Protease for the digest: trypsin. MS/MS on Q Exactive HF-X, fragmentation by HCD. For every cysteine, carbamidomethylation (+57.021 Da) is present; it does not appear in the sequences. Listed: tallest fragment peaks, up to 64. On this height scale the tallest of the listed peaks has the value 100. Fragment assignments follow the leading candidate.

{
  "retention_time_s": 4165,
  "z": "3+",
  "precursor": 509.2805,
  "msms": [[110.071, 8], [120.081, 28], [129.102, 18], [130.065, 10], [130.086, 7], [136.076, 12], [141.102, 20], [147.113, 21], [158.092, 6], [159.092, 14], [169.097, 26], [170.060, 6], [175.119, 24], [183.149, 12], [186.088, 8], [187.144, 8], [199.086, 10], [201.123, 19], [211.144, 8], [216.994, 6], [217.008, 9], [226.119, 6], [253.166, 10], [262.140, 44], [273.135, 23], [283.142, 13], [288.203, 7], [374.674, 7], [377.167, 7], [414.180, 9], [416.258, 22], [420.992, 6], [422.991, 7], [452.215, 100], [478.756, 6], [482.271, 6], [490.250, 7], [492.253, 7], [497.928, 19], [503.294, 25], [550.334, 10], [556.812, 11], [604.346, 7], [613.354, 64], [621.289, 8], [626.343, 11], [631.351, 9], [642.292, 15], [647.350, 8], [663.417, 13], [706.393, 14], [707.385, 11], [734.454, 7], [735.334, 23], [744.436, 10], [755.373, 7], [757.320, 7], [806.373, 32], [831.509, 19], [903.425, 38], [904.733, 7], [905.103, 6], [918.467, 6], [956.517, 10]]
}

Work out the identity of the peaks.
158.09 [y1-NH3], 159.09 [immonium W], 175.12 [y1], 273.14 [a2], 288.20 [y2], 416.26 [y3], 482.27 [int IRPD], 503.29 [y4], 556.81 [y9(2+)], 604.35 [y10-H2O(2+)], 613.35 [y10(2+)], 631.35 [y5], 706.39 [y11(2+)], 744.44 [y6], 956.52 [y8]

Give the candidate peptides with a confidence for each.
* NWIRPDLQSQLR (confidence 99%)
Likely interfering peptide: ANPALYVLR (2+), giving 186.09 [b2], 283.14 [b3], 550.33 [y4], 663.42 [y5], 734.45 [y6], 831.51 [y7]